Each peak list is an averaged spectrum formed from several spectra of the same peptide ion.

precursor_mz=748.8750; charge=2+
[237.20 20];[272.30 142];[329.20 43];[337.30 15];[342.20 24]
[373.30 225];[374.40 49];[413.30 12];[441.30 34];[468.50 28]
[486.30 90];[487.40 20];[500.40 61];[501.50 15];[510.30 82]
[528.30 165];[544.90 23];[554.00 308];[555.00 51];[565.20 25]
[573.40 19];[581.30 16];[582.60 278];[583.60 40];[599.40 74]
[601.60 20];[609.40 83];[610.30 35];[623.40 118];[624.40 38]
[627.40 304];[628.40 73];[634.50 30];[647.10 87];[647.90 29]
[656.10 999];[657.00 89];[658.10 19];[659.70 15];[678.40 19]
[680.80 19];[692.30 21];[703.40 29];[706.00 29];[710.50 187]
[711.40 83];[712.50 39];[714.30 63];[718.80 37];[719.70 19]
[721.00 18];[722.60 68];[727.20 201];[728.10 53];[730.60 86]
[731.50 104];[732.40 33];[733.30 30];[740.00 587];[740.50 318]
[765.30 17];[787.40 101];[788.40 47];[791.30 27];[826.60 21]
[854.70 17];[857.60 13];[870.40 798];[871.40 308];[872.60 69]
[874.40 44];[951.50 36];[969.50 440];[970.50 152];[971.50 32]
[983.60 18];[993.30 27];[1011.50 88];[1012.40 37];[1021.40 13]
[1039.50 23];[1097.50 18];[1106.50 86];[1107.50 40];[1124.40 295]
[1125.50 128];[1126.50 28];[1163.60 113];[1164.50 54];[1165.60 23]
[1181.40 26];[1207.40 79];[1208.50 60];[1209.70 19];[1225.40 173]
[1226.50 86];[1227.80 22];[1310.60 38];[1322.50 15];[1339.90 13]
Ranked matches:
#1 SVFGHVC[+57.0215]SHLTPR 0.99
PTMs: carbamidomethylation on C7; Chemical formula: C65H101N21O18S; Theoretical neutral mass: 1495.7354 Da; Matched intensity: 68%; From protein: Myb-binding protein 1A (Mybbp1a, O35821); Protein positions: 670-682; Order taken from the database: S1-V2, P12-R13
Annotated peaks: y2 = 272.30 | y3 = 373.30 | y4 = 486.30 | y5 = 623.40 | y6 = 710.50 | y7 = 870.40 | y8 = 969.50 | y9 = 1106.50 | y9(2+) = 554.00 | y10 = 1163.60 | y10(2+) = 582.60 | y11 = 1310.60 | y11(2+) = 656.10 | b5 = 528.30 | b6 = 627.40 | b7 = 787.40 | b8 = 874.40 | b9 = 1011.50 | y8-18 = 951.50 | y11-18(2+) = 647.10 | b5-18 = 510.30 | b6-18 = 609.40 | a5 = 500.40 | a6 = 599.40 | p-18(2+) = 740.00 | y3 isotope = 374.40 | y4 isotope = 487.40 | b6-18 isotope = 610.30 | y5 isotope = 624.40 | b6 isotope = 628.40 | y6 isotope = 711.40 | b7 isotope = 788.40 | y7 isotope = 871.40 | y8 isotope = 970.50 | b9 isotope = 1012.40 | y9 isotope = 1107.50 | y10 isotope = 1164.50

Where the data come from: The sample material stems from Rattus norvegicus. Fragmentation mode: CID. MS2 resolution: low (0.5 m/z tolerance).